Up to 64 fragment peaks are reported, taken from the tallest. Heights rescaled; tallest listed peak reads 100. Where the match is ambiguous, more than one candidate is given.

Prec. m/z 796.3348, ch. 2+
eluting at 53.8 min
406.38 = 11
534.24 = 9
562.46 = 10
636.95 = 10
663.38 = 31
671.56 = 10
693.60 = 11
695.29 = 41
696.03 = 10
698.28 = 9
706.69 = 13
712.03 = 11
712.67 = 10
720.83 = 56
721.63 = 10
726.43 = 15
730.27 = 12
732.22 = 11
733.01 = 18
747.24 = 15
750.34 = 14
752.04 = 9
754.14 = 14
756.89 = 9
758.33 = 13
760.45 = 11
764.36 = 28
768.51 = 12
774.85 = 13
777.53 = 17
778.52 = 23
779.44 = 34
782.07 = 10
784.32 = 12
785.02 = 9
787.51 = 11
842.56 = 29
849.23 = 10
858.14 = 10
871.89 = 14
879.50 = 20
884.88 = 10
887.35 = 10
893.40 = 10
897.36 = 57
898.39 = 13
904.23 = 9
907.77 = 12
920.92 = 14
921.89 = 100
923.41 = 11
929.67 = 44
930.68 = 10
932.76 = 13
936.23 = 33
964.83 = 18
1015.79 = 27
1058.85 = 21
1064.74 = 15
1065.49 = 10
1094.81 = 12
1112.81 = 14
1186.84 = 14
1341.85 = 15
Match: EYLQESFSQC[+57.0215]SVD
Est. probability: 99%
Other contenders: -
Elemental formula: C67H98N16O27S | Calculated mass: 1590.6508 Da | Matched intensity: 27% | Protein's organism: Grouper iridovirus | Observed mass: 1590.655 Da | Residues whose order the peaks leave open: E1-L3, Q4-E5, S8-Q9, C10-D13
Labelled peaks: 406.38 b3+, 663.38 b5+, 695.29 y6+, 750.34 b6+, 787.51 precursor-H2O++, 842.56 y7+, 879.50 b7-H2O+, 897.36 b7+, 898.39 b7+ iso1, 929.67 y8+, 930.68 y8+ iso1, 1112.81 b9+, 1186.84 y10+

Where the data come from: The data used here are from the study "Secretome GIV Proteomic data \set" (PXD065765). Material from Grouper iridovirus was analysed. Peptides were produced with trypsin as the protease. The spectra come from LTQ Orbitrap Velos, and fragmentation was by CID. MS2 resolution: low (0.5 m/z tolerance).